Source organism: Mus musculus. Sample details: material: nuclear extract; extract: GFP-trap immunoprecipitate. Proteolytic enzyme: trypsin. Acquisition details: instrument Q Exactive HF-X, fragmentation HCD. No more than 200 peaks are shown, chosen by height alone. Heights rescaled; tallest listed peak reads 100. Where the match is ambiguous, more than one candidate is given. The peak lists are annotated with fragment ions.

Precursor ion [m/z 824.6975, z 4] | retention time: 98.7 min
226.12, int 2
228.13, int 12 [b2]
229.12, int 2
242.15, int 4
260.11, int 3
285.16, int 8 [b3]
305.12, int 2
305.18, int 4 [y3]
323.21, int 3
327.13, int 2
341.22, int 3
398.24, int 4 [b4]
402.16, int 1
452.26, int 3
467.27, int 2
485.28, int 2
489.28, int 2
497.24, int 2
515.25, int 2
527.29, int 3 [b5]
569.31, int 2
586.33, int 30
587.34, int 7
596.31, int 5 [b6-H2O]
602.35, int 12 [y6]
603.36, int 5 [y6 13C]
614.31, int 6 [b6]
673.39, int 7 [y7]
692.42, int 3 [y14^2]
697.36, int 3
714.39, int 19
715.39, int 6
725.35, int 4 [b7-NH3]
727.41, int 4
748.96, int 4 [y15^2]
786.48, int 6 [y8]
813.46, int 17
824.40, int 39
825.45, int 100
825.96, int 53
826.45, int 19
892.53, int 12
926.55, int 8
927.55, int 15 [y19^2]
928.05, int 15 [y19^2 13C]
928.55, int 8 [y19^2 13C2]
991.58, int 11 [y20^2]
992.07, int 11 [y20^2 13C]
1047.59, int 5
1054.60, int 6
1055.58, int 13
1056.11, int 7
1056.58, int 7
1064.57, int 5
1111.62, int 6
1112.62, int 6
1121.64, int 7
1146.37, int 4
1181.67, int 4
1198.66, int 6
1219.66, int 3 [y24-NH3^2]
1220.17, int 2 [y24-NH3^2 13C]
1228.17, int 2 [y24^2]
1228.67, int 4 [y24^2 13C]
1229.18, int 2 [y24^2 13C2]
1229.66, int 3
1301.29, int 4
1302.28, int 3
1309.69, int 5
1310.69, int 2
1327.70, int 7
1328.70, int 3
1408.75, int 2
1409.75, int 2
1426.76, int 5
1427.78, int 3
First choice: NLGIESQVDVMQQATNAILRGGTILAPTVSAK
ID confidence: fairly high
Matched intensity: 25%
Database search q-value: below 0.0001
Species: Mus musculus
Stretches of unproven order: N1-L2, Q7-V8, D9-Q12, A14-A17, L19-I24, P27-V29, S30-K32